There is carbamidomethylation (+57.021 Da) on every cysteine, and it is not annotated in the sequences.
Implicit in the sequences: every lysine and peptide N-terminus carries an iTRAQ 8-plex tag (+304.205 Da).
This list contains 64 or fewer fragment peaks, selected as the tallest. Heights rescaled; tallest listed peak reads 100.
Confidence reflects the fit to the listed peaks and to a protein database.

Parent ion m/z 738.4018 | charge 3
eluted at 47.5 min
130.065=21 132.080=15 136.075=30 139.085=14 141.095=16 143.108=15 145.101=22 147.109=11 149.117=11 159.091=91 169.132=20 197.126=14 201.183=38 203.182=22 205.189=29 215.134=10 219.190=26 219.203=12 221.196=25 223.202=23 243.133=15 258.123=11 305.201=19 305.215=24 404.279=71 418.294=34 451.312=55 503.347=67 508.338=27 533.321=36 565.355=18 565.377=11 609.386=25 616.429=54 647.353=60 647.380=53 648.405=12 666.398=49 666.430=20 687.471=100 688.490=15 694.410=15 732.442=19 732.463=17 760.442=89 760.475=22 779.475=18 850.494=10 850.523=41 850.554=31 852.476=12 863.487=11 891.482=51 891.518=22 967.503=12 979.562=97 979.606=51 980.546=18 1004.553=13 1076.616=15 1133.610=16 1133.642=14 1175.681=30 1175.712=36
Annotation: b1+ = 418.29 | y1+ = 451.31 | b2+ = 533.32 | y2+ = 565.36 | b3+ = 647.35 | y3+ = 694.41 | b4+ = 760.44 | y5+ = 852.48 | a5+ = 863.49 | b5+ = 891.48 | y6+ = 967.50 | b6+ = 1004.55 | b7+ = 1133.61
Top candidate: LDNLMLELDGTENK
Match confidence: near certain
Modified residues: only the fixed ones
Monoisotopic mass: 2212.1871 Da
Precursor error: -1.6 ppm
Intensity explained: 22%
Bond coverage: 12 of 13
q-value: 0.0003
Organism: Felis catus
Measured neutral mass: 2212.184 Da
Order not fixed by the main ion series: G10-T11

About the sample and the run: The sample derives from Felis catus. Sample details: time: 7 days post-infection. Digestion: trypsin. The spectra were recorded on TripleTOF 5600.